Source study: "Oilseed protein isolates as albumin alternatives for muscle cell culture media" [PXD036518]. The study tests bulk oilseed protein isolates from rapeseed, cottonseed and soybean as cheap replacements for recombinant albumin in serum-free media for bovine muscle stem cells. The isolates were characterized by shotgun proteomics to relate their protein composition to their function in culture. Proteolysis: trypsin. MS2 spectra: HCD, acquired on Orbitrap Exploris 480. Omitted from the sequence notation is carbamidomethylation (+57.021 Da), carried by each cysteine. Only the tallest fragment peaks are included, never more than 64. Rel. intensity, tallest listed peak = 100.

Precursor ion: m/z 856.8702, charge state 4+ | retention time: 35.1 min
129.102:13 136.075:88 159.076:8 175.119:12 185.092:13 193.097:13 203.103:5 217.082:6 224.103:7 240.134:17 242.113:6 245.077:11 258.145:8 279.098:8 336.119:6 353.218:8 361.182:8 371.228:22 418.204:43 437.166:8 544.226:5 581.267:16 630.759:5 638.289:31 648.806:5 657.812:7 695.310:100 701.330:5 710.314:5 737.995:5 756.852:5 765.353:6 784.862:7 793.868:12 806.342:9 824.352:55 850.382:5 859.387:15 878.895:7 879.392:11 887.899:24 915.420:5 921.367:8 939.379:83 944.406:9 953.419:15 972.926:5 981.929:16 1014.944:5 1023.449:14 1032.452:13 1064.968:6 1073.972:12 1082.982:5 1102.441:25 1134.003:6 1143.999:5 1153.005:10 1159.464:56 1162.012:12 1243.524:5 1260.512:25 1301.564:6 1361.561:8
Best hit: EKLPGHHDQSGQSQGMGMGTTTGYDEGGYGGER [98%]
Calculated monoisotopic mass: 3423.4480 Da | Mass error: +1.1 ppm | Protein: (rape) hypothetical protein (DARMORV10_C09P11940.1, A0A816IQU4) | Measured neutral mass: 3423.452 Da
Peak identities: 136.075 = Y immonium | 159.076 = int(GT) | 175.119 = y1 | 185.092 = int(TT-H2O) | 203.103 = int(TT) | 217.082 = int(DE-CO) | 240.134 = b2-H2O | 245.077 = int(DE) | 258.145 = b2 | 279.098 = int(YD) | 336.119 = int(GYD) | 353.218 = b3-H2O | 361.182 = y3 | 371.228 = b3 | 418.204 = y4 | 437.166 = int(TGYD) | 544.226 = int(PGHHD) | 581.267 = y5 | 630.759 = y12++ | 638.289 = y6 | 648.806 = b12-H2O++ | 657.812 = b12++ | 695.310 = y7 | 701.330 = b13++ | 765.353 = b14++ | 784.862 = b15-H2O++ | 793.868 = b15++ | 806.342 = y8-H2O | 824.352 = y8 | 850.382 = b16-H2O++ | 859.387 = b16++ | 878.895 = b17-H2O++ | 879.392 = b17-NH3++ | 887.899 = b17++ | 921.367 = y9-H2O | 939.379 = y9 | 944.406 = b18-H2O++ | 953.419 = b18++ | 972.926 = b19-H2O++ | 981.929 = b19++ | 1023.449 = b20-H2O++ | 1032.452 = b20++ | 1073.972 = b21-H2O++ | 1082.982 = b21++ | 1102.441 = y10 | 1153.005 = b23-H2O++ | 1159.464 = y11 | 1162.012 = b23++ | 1260.512 = y12 | 1361.561 = y13